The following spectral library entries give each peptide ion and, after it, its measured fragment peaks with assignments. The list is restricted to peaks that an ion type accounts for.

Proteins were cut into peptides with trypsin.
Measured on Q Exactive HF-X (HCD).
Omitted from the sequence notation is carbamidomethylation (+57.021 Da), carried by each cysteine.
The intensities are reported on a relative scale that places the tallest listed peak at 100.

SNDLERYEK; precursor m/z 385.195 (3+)
102.06	26	imm(E)
129.10	100	y1-H2O
130.09	38	y1-NH3
136.08	10	imm(Y)
147.11	44	y1
185.06	8	b2-NH3
202.08	10	b2
258.15	6	y2-H2O
362.69	11	y5^2
419.23	13	y6^2
476.75	22	y7^2
525.26	29	y8-NH3^2
533.77	10	y8^2
724.37	11	y5
Estimated confidence: high, 99%